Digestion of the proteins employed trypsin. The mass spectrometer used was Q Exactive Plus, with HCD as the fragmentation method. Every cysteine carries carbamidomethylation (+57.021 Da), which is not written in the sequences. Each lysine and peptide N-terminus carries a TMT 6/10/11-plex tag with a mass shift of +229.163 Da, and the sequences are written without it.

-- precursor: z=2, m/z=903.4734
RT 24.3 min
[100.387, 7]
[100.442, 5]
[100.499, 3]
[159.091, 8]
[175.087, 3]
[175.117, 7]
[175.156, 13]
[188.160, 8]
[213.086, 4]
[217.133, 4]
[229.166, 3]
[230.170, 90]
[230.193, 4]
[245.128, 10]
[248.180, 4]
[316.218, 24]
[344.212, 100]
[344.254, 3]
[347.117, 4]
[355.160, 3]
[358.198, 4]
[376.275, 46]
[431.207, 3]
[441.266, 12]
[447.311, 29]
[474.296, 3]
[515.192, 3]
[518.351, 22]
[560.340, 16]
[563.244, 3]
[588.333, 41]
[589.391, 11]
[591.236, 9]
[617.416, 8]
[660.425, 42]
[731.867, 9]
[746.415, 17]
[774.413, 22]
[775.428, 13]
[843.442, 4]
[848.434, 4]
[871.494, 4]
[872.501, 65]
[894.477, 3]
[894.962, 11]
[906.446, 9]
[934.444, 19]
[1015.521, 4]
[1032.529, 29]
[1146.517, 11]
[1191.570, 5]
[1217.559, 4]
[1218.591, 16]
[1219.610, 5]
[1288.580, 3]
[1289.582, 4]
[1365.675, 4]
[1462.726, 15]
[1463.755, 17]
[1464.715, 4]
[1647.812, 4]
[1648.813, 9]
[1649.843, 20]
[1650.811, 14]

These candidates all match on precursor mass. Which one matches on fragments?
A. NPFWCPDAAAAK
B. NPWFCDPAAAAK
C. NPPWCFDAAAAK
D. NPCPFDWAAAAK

Best fit: A
Ion matches (b and y): 19 for A, 17 for B, 13 for C and 13 for D.

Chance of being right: 99%
Peak labels:
m/z 376.275: y1+
m/z 447.311: y2+
m/z 518.351: y3+
m/z 589.391: y4+
m/z 660.425: y5+
m/z 872.501: y7+
m/z 1032.529: y8+
m/z 1218.591: y9+
m/z 1365.675: y10+
m/z 1462.726: y11+
m/z 731.867: y11++
m/z 344.212: b1+
m/z 441.266: b2+
m/z 588.333: b3+
m/z 774.413: b4+
m/z 934.444: b5+
m/z 1146.517: b7+
m/z 1217.559: b8+
m/z 1288.580: b9+
m/z 1015.521: y8-NH3+
m/z 316.218: a1+
m/z 560.340: a3+
m/z 746.415: a4+
m/z 906.446: a5+
m/z 894.477: parent-H2O++
m/z 894.962: parent-NH3++
m/z 213.086: internal PD
m/z 217.133: internal PF-CO
m/z 245.128: internal PF
m/z 347.117: internal WC
m/z 355.160: internal PDAA
m/z 431.207: internal PFW
m/z 591.236: internal PFWC
m/z 159.091: immonium W
m/z 230.170: tag ion
m/z 1289.582: b9+ isotope